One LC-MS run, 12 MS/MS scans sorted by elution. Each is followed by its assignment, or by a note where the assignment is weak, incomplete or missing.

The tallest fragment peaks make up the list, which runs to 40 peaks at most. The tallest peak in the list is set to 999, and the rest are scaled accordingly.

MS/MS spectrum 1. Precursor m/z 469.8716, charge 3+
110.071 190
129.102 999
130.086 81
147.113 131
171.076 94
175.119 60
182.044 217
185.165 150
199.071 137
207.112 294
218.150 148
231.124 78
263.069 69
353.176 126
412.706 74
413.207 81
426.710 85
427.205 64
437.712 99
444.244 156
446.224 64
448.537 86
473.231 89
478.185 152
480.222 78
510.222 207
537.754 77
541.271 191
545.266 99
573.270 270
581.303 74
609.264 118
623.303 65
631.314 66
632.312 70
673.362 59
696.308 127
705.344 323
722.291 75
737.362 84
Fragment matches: 110.071 is immonium H | 175.119 is y1 | 199.071 is b2-CH4SO | 263.069 is b2 | 437.712 is y7++ | 448.537 is precursor-CH4SO+++ | 473.231 is y8++ | 480.222 is y4 | 537.754 is y9++ | 541.271 is y10-CH4SO++ | 545.266 is y5-CH4SO | 573.270 is y10++ | 609.264 is y5 | 673.362 is y6-CH4SO | 737.362 is y6
Putative peptide: DM[Oxidation]AEAHKEAM[Oxidation]SR (very strong)

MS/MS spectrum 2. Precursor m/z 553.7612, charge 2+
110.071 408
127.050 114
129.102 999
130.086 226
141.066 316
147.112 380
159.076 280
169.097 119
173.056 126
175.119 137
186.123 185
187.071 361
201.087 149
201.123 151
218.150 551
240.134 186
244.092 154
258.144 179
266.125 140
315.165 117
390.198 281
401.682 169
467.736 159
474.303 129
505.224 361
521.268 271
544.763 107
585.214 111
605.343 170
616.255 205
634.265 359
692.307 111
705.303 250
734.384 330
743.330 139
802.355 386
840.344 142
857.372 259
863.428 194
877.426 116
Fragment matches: 129.102 is y1-H2O | 130.086 is y1-NH3 | 147.112 is y1 | 173.056 is b2 | 244.092 is b3 | 467.736 is y8++ | 474.303 is y4 | 605.343 is y5 | 734.384 is y6 | 863.428 is y7
Putative peptide: GDAEEMAQKK (very strong)

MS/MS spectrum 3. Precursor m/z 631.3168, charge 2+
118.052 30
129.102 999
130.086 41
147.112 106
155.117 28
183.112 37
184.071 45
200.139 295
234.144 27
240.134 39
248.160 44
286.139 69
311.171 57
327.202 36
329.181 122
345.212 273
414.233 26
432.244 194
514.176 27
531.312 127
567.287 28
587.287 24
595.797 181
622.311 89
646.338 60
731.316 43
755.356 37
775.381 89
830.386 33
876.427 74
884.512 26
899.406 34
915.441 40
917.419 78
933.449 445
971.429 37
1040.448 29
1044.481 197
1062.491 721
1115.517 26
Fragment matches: 129.102 is y1-H2O | 130.086 is y1-NH3 | 147.112 is y1 | 183.112 is b2-NH3 | 200.139 is b2 | 248.160 is y2 | 286.139 is int SPT | 311.171 is b3-H2O | 327.202 is y3-H2O | 329.181 is b3 | 345.212 is y3 | 414.233 is y4-H2O | 432.244 is y4 | 531.312 is y5 | 587.287 is y11-NH3++ | 595.797 is y11++ | 622.311 is precursor-H2O++ | 646.338 is y6 | 731.316 is b7 | 775.381 is y7 | 830.386 is b8 | 876.427 is y8 | 899.406 is b9-H2O | 915.441 is y9-H2O | 917.419 is b9 | 933.449 is y9 | 1044.481 is y10-H2O | 1062.491 is y10 | 1115.517 is b11
Putative peptide: AKEGTEDVSPTK (very strong)

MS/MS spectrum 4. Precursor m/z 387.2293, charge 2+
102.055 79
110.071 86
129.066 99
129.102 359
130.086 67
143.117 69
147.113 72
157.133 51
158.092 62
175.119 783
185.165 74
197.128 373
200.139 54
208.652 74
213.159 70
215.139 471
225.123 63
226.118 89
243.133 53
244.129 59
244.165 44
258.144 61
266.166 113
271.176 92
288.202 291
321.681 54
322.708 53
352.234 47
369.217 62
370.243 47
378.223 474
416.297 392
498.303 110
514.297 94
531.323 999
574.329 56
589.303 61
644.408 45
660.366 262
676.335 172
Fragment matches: 102.055 is immonium E | 129.102 is y1-H2O | 130.086 is y1-NH3 | 147.113 is y1 | 200.139 is b2 | 258.144 is y2-H2O | 271.176 is b3 | 378.223 is precursor-H2O++ | 498.303 is b5
Putative peptide: KAAQVEK (weak)

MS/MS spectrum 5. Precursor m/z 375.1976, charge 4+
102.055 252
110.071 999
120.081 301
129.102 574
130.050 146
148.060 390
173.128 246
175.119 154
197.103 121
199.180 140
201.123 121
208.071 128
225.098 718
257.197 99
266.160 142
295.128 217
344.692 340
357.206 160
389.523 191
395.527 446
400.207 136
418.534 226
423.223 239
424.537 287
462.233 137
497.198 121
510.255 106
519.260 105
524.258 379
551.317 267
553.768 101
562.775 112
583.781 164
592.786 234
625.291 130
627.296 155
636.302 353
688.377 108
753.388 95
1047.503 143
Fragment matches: 102.055 is immonium E | 110.071 is immonium H | 120.081 is immonium F | 130.050 is y1-H2O | 148.060 is y1 | 173.128 is int LS-CO | 197.103 is int SH-CO | 199.180 is a2 | 201.123 is int LS | 225.098 is int SH | 257.197 is int KK | 266.160 is int HK | 295.128 is y2 | 344.692 is y5++ | 395.527 is y9+++ | 400.207 is y6-H2O++ | 423.223 is y3 | 424.537 is y10+++ | 462.233 is y11+++ | 497.198 is int HTEE | 524.258 is y8++ | 551.317 is y4 | 583.781 is y9-H2O++ | 592.786 is y9++ | 627.296 is y10-H2O++ | 636.302 is y10++ | 688.377 is y5 | 1047.503 is y8
Putative peptide: ILSHTEEHKKFE (very strong)

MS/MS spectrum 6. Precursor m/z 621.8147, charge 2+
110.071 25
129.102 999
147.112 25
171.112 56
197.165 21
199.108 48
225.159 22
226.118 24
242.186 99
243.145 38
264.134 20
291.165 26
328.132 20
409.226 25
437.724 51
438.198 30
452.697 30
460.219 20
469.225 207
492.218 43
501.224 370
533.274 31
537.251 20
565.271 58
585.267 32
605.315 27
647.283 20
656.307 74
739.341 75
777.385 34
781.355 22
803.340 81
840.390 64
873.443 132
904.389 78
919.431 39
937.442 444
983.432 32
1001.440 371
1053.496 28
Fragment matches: 129.102 is y1-H2O | 147.112 is y1 | 225.159 is b2-NH3 | 242.186 is b2 | 291.165 is y3 | 438.198 is y4 | 452.697 is y8++ | 469.225 is y9-CH4SO++ | 492.218 is y9-H2O++ | 501.224 is y9++ | 533.274 is y10-CH4SO++ | 565.271 is y10++ | 585.267 is y5 | 656.307 is y6 | 739.341 is y7-CH4SO | 803.340 is y7 | 840.390 is y8-CH4SO | 904.389 is y8 | 937.442 is y9-CH4SO | 983.432 is y9-H2O | 1001.440 is y9
Putative peptide: LKPTM[Oxidation]AFM[Oxidation]SGK (very strong)

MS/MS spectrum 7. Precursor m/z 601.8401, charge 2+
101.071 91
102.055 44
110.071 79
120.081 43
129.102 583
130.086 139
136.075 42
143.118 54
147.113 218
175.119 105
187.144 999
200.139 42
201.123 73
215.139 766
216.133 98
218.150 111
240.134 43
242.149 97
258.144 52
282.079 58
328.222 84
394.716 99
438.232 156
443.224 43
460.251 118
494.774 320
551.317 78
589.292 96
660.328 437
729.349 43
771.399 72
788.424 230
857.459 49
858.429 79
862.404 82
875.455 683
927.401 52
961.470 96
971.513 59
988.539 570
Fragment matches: 101.071 is immonium Q | 102.055 is immonium E | 129.102 is y1-H2O | 130.086 is y1-NH3 | 147.113 is y1 | 187.144 is a2 | 200.139 is y2-H2O | 201.123 is y2-NH3 | 215.139 is b2 | 216.133 is int SK | 218.150 is y2 | 328.222 is b3 | 394.716 is y7++ | 438.232 is y8++ | 443.224 is y4-NH3 | 460.251 is y4 | 494.774 is y9++ | 551.317 is y10++ | 589.292 is y5 | 660.328 is y6 | 771.399 is y7-NH3 | 788.424 is y7 | 858.429 is y8-NH3 | 875.455 is y8 | 971.513 is y9-NH3 | 988.539 is y9
Putative peptide: TLLSKAENQAK (very strong)

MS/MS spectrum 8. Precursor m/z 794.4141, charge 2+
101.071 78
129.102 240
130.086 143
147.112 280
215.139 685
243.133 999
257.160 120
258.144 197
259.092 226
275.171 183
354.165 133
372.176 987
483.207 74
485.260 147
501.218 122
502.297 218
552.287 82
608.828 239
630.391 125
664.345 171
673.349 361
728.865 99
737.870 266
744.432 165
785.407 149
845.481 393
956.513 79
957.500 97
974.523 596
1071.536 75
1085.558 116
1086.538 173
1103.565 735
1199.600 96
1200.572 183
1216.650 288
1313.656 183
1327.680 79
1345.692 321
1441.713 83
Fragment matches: 101.071 is immonium Q | 129.102 is y1-H2O | 130.086 is y1-NH3 | 147.112 is y1 | 215.139 is a2 | 243.133 is b2 | 257.160 is y2-H2O | 258.144 is y2-NH3 | 259.092 is int EE | 275.171 is y2 | 354.165 is b3-H2O | 372.176 is b3 | 485.260 is b4 | 501.218 is int EELE | 502.297 is y4 | 552.287 is y9++ | 608.828 is y10++ | 630.391 is y5 | 664.345 is y11-H2O++ | 673.349 is y11++ | 728.865 is y12-H2O++ | 737.870 is y12++ | 744.432 is y6 | 785.407 is precursor-H2O++ | 845.481 is y7 | 956.513 is y8-H2O | 957.500 is y8-NH3 | 974.523 is y8 | 1085.558 is y9-H2O | 1086.538 is b9 | 1103.565 is y9 | 1200.572 is b10 | 1216.650 is y10 | 1313.656 is b11 | 1327.680 is y11-H2O | 1345.692 is y11 | 1441.713 is b12
Putative peptide: IEELEETNKNLQK (very strong)

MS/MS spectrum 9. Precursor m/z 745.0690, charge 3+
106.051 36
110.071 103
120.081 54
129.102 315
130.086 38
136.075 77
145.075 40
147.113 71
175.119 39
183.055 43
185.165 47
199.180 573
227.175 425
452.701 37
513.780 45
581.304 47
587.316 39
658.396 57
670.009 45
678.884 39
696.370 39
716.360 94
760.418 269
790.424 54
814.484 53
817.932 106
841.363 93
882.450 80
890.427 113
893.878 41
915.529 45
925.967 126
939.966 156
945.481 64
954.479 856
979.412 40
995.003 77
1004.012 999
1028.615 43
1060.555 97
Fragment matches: 129.102 is y1-H2O | 130.086 is y1-NH3 | 136.075 is immonium Y | 147.113 is y1 | 199.180 is a2 | 227.175 is b2 | 658.396 is y5 | 678.884 is y12++ | 760.418 is y13++ | 814.484 is y7 | 817.932 is y14++ | 882.450 is y15++ | 915.529 is y8 | 925.967 is y16++ | 945.481 is y17-H2O++ | 954.479 is y17++ | 995.003 is y18-H2O++ | 1004.012 is y18++ | 1028.615 is y9 | 1060.555 is y19++
Putative peptide: LLVGSEDYGRDLTGVQNLRK (very strong)

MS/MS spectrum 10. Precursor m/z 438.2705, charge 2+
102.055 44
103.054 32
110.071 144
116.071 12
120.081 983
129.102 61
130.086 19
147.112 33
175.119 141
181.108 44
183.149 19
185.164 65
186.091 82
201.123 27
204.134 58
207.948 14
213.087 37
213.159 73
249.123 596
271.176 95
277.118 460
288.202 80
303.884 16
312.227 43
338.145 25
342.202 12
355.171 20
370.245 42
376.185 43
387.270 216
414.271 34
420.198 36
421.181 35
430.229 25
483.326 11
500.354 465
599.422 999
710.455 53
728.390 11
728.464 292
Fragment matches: 102.055 is immonium E | 120.081 is immonium F | 175.119 is y1 | 185.164 is int VL-CO | 213.159 is int VL | 249.123 is a2 | 271.176 is y2-NH3 | 277.118 is b2 | 288.202 is y2 | 312.227 is int VLV | 342.202 is int EVL | 370.245 is y3-NH3 | 376.185 is b3 | 387.270 is y3 | 483.326 is y4-NH3 | 500.354 is y4 | 599.422 is y5 | 710.455 is y6-H2O | 728.464 is y6
Putative peptide: FEVLVIR (very strong)

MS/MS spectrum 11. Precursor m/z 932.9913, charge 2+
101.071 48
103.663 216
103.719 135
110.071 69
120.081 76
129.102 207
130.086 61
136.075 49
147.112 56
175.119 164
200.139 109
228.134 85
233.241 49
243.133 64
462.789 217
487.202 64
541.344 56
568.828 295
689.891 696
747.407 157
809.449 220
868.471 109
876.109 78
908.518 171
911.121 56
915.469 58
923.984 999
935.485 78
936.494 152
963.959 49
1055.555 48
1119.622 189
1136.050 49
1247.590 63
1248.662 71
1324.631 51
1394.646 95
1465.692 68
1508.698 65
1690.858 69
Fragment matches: 175.119 is y1 | 200.139 is int NL-CO | 228.134 is int NL | 243.133 is b2 | 462.789 is y8++ | 487.202 is b4 | 541.344 is y5 | 568.828 is y10++ | 689.891 is y12++ | 747.407 is y13++ | 868.471 is y15++ | 923.984 is precursor-H2O++ | 1119.622 is y10-NH3 | 1248.662 is y11-NH3 | 1324.631 is b11 | 1690.858 is b15
Putative peptide: ELEDIEPDRNLPVGLR (very strong)

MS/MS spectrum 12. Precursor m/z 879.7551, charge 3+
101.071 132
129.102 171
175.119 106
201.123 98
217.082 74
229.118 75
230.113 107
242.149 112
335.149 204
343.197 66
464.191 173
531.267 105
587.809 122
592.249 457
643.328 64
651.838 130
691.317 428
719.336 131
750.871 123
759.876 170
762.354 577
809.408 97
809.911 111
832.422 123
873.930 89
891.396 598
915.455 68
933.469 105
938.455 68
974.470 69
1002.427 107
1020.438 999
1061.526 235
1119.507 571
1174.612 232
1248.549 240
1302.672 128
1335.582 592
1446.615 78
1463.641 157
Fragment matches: 101.071 is immonium Q | 129.102 is b2++ | 175.119 is y1 | 201.123 is int DL-CO | 217.082 is int ES | 229.118 is int DL | 230.113 is int TQ | 242.149 is int QL | 335.149 is y2 | 343.197 is int LTQ | 464.191 is y3 | 531.267 is b9++ | 587.809 is b10++ | 592.249 is y4 | 643.328 is b11-NH3++ | 651.838 is b11++ | 691.317 is y5 | 719.336 is b6 | 750.871 is b13-H2O++ | 759.876 is b13++ | 762.354 is y6 | 809.408 is b14++ | 809.911 is b14++ isotope | 832.422 is b7 | 873.930 is b15++ | 891.396 is y7 | 915.455 is b8-H2O | 933.469 is b8 | 938.455 is b16++ | 1002.427 is y8-H2O | 1020.438 is y8 | 1061.526 is b9 | 1119.507 is y9 | 1174.612 is b10 | 1248.549 is y10 | 1302.672 is b11 | 1335.582 is y11 | 1446.615 is y12-NH3 | 1463.641 is y12
Putative peptide: KKMESDLTQLQSEVEEAVQEC[Carbamidomethyl]R (very strong)

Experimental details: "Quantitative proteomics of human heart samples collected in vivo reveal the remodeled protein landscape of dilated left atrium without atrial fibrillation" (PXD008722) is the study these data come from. This sample is of Homo sapiens origin. Experimental condition: material: right atrium biopsy; clinical group: mitral valve regurgitation; fraction: 2. Digest: trypsin. Which instrument and fragmentation? Q Exactive and HCD.